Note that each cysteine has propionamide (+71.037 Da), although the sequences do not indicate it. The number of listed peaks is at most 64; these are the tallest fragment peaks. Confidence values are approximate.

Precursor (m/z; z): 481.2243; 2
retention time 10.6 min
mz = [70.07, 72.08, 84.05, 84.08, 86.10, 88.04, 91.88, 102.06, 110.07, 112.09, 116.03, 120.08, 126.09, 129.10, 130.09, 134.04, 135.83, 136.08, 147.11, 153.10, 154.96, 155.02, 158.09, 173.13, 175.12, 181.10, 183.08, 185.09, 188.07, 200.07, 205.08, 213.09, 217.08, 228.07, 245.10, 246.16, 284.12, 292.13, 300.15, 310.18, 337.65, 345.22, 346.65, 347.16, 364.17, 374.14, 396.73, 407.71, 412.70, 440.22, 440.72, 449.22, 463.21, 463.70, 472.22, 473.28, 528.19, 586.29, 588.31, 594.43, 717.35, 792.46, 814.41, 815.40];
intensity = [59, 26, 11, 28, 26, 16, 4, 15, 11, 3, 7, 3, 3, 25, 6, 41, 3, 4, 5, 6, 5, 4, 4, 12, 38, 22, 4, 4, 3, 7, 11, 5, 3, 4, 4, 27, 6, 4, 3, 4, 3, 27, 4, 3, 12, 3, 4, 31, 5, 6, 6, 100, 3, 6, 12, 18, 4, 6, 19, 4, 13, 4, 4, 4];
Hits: {"M(+15.99)PEDQVAR": "near certain"}
Calculated monoisotopic mass: 960.4335 Da
Share of listed intensity explained: 58%
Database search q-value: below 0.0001
Protein match: Neurofascin (NFASC, O94856)
Position in protein: 527-534
Species: Homo sapiens
Residues the ladder does not order: none
Identified fragments:
70.07 immonium P
72.08 immonium V
84.05 immonium E-H2O
88.04 immonium D
102.06 immonium E
112.09 immonium R-NH3
158.09 y(1)-NH3
175.12 y(1)
181.10 b(2)-CH4SO
245.10 b(2)
246.16 y(2)
345.22 y(3)
374.14 b(3)
407.71 y(7)²⁺
449.22 p-CH4SO²⁺
472.22 p-H2O²⁺
473.28 y(4)
588.31 y(5)
717.35 y(6)
814.41 y(7)

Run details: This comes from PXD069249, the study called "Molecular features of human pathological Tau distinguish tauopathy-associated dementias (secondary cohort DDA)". Species: Homo sapiens. Conditions of this sample: material: brain tissue, Brodmann area 39; extract: sarkosyl-insoluble fraction; clinical group: corticobasal degeneration. Digested with trypsin. The spectra come from Q Exactive HF, and fragmentation was by HCD.